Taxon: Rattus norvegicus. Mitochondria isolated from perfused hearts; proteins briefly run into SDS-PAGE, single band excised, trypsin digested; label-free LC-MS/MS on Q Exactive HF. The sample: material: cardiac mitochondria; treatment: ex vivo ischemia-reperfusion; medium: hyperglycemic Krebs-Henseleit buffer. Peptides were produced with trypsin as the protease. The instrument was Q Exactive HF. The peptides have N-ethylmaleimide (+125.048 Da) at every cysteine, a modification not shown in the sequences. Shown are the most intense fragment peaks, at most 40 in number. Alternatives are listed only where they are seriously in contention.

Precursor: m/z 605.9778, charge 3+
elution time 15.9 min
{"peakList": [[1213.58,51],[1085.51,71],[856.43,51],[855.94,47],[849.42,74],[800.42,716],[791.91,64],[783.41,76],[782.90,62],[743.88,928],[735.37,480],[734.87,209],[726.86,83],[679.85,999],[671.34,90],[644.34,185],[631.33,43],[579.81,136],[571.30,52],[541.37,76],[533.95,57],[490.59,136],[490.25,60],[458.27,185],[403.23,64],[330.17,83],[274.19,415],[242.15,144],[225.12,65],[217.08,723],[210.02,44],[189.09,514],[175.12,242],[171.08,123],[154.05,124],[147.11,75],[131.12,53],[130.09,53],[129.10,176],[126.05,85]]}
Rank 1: SEIQAEQDRKVEEVR
How sure: very high
Chemical formula: C74H126N24O29
Precursor mass error: -0.4 ppm
Taxon: Rattus norvegicus
Observed mass: 1814.912 Da
Residues the ladder does not order: S1-E2, Q7-D8, R9-K10, V11-E12
Annotation: 175.12 (y1) | 189.09 (a2) | 217.08 (b2) | 242.15 (internal-IQ) | 274.19 (y2) | 330.17 (b3) | 403.23 (y3) | 458.27 (y7 2+) | 533.95 (y13 3+) | 571.30 (y9-NH3 2+) | 579.81 (y9 2+) | 631.33 (y5) | 644.34 (y10 2+) | 671.34 (y11-NH3 2+) | 679.85 (y11 2+) | 734.87 (y12-H2O 2+) | 735.37 (y12-NH3 2+) | 743.88 (y12 2+) | 791.91 (y13-NH3 2+) | 800.42 (y13 2+) | 855.94 (y14-H2O 2+) | 856.43 (y14-NH3 2+)